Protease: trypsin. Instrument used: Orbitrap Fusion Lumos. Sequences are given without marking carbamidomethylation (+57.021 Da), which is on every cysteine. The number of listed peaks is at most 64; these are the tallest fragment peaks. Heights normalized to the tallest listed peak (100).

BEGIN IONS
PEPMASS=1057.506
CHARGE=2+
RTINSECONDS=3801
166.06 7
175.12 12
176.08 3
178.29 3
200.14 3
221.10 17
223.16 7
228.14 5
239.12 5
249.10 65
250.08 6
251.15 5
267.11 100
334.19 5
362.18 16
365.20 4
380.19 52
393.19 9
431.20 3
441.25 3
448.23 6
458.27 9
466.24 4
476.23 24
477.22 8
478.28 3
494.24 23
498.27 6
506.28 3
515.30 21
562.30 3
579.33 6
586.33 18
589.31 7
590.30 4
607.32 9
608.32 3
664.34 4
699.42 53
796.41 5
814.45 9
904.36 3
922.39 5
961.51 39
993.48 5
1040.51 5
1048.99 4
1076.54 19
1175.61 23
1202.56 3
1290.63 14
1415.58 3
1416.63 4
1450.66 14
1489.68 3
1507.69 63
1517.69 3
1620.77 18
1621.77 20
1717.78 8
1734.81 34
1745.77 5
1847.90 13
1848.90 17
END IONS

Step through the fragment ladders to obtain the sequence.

Neutral mass 2112.997 Da (precursor m/z 1057.506, 2+).

Beginning at water plus a proton (19.018), read the y ions from the C-terminus:
y1 175.12: +156.10 = R
y? 458.27: +283.15 = a gap consistent with P + W
y? 515.30: +57.03 = G
y? 586.33: +71.03 = A
y? 699.42: +113.09 = L/I
y? 814.45: +115.03 = D
y? 961.51: +147.06 = F
y? 1076.54: +115.03 = D
y? 1175.61: +99.07 = V
y? 1290.63: +115.02 = D
y? 1450.66: +160.03 = C(+57.02)
y? 1507.69: +57.03 = G
y? 1620.77: +113.08 = L/I
y? 1734.81: +114.04 = N
y? 1847.90: +113.09 = L/I
Taking the last y ion from MH+ leaves 266.10 = a gap consistent with E + H

Here is the b series, read from the N-terminus and starting from a proton (1.007):
b2 267.11: +266.10 = a gap consistent with E + H
b3 380.19: +113.08 = L/I
b4 494.24: +114.05 = N
b5 607.32: +113.08 = L/I
b6 664.34: +57.02 = G

Combined: (266.10 Da)LNLGCDVDFDLAG(283.15 Da)R. These steps give only the mass of each gap. Leu and Ile weigh the same, so both are written L.

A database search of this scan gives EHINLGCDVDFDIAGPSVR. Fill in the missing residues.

266.10 Da is EH, whose residues add up to 266.102.
283.15 Da is PSV, whose residues add up to 283.153.
Calculated mass 2112.990 Da; observed 2112.997 Da.

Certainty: 99%
Annotation:
- 267.11: b2
- 249.10: b2-H2O
- 1507.69: y14
- 699.42: y7
- 380.19: b3
- 961.51: y9
- 1734.81: y16
- 476.23: b4-H2O
- 1175.61: y11
- 494.24: b4
- 515.30: y5
- 1621.77: y15 M+1
- 1076.54: y10
- 1620.77: y15
- 586.33: y6
- 1848.90: y17 M+1
- 362.18: b3-H2O
- 1290.63: y12
- 1450.66: y13
- 1847.90: y17
- 175.12: y1
- 458.27: y4
- 607.32: b5
- 814.45: y8
- 1717.78: y16-NH3
- 589.31: b5-H2O
- 223.16: internal HI-CO
- 579.33: a5
- 498.27: y5-NH3
- 251.15: internal HI
- 228.14: internal IN
- 239.12: a2
- 1048.99: precursor-NH3(2+)
- 664.34: b6
- 365.20: internal HIN
- 466.24: a4
- 441.25: y4-NH3
- 478.28: internal HINL
- 1489.68: y14-H2O
- 200.14: internal IN-CO